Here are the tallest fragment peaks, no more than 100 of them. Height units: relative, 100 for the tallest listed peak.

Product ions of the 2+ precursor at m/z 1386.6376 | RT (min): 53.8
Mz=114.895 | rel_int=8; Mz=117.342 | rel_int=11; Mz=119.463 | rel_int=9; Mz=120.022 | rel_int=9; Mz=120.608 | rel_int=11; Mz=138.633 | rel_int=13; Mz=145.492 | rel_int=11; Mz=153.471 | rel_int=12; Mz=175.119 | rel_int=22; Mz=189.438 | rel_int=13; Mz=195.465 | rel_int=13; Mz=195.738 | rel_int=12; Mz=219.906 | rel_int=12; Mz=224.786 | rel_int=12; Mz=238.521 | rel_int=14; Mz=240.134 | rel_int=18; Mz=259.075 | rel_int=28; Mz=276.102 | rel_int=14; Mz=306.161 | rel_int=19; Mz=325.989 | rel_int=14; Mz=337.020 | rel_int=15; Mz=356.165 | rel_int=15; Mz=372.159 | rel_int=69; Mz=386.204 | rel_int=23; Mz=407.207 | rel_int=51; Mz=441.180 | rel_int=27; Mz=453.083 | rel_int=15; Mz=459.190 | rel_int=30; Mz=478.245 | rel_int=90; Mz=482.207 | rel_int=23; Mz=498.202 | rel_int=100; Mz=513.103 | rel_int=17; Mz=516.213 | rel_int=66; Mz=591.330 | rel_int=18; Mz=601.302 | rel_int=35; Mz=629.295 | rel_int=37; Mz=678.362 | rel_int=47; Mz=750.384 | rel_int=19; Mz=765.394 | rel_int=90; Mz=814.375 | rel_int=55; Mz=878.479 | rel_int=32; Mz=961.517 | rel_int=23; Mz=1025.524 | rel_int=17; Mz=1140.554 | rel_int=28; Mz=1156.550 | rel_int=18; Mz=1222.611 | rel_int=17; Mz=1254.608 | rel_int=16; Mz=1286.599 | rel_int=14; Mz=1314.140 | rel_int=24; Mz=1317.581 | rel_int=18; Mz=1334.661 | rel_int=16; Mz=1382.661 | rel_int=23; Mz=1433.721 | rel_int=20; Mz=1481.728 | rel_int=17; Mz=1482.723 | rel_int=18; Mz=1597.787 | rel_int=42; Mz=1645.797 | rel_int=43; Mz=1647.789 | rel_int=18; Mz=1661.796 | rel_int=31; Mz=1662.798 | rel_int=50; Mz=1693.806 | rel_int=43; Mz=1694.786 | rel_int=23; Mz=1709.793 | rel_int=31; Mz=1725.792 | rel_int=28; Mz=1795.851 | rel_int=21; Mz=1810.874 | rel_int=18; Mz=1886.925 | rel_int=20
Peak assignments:
175.119,y1 +R
306.161,y2 +M
407.207,y3 +T
478.245,y4 +A
591.330,y5 +I
678.362,y6 +S
765.394,y7 +S
878.479,y8 +L
1140.554,y10 +MM
1254.608,y11 +N
1382.661,y12 +Q
1481.728,y13 +V
1693.806,y15 +PD
276.102,b2 +QM[Oxidation]
259.075,b2-NH3
372.159,b3-NH3
459.190,b4-NH3
516.213,b5-NH3
629.295,b6-NH3
814.375,b8-NH3
386.204,int. SGIQ
1482.723,y13 M+1
Suggested sequence: QM[Oxidation]LSGIQGM[Oxidation]TPDVQNMMLSSIATMR
Probability: 0.45
Could also be: QM[Oxidation]LSGIQGM[Oxidation]TPDVQNMMLSSLATMR (0.45)
Neutral mass: 2771.261 Da

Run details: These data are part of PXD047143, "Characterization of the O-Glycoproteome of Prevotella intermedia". The sample was taken from Prevotella intermedia ATCC 25611 = DSM 20706. Sample details: strain: ATCC 25611. Peptides were generated by digestion with trypsin. Data acquired on Orbitrap Fusion Lumos.